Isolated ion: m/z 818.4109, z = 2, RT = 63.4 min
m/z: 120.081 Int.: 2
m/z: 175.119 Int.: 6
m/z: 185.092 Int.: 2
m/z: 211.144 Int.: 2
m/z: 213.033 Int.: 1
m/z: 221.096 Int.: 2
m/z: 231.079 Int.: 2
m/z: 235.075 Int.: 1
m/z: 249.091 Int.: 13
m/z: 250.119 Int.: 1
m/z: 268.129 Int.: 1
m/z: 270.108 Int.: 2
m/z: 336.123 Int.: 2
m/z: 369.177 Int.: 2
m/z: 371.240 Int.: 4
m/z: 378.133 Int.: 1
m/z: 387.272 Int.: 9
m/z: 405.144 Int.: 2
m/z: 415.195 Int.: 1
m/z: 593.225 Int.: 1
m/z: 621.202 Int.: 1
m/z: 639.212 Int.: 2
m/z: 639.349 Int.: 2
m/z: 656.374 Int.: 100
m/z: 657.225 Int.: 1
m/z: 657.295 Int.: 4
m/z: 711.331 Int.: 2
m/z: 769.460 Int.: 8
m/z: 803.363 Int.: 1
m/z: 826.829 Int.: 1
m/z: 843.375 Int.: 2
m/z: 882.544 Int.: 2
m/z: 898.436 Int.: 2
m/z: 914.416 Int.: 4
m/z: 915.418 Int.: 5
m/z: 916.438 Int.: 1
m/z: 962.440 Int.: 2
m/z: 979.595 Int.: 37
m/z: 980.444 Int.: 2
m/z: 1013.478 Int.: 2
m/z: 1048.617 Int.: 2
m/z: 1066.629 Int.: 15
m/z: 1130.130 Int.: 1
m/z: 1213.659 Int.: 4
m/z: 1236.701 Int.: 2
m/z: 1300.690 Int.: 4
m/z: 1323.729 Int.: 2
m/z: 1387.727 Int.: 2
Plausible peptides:
- M(ox)TSSM(ox)SPLIPGDVLR (0.99)
Elemental formula: C68H118N18O24S2; Calculated mass: 1634.8008 Da; Mass error: +4.0 ppm; Intensity explained: 86%; Cleavages seen: 10 of 14; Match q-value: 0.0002; Order not shown by the fragments: M1-T2, P10-D12, V13-L14
What each peak is:
- 175.119: y1
- 387.272: y3
- 656.374: y6
- 769.460: y7
- 882.544: y8
- 979.595: y9
- 1066.629: y10
- 1213.659: y11
- 1300.690: y12
- 1387.727: y13
- 249.091: b2
- 336.123: b3
- 657.225: b6
- 980.444: b9
- 639.349: y6-NH3
- 1048.617: y10-H2O
- 1236.701: y12-CH4SO
- 1323.729: y13-CH4SO
- 185.092: b2-CH4SO
- 231.079: b2-H2O
- 405.144: b4-H2O
- 593.225: b6-CH4SO
- 639.212: b6-H2O
- 803.363: b8-CH4SO
- 962.440: b9-H2O
- 221.096: a2
- 211.144: PL internal
- 235.075: SM(ox) internal
- 270.108: PGD internal
- 369.177: PGDV internal

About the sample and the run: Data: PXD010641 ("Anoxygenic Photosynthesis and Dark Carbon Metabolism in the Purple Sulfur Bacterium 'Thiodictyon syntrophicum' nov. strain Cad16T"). The sample was sourced from Candidatus Thiodictyon syntrophicum str. Cad16. Sample details: strain: Cad16T; genome: GCA_002813775.1; material: cells from in situ dialysis bag culture; medium: autotrophic Pfennig's medium II; setting: Lake Cadagno chemocline, in situ. Proteolysis: trypsin. Fragmentation was carried out by HCD, with Q Exactive as the instrument.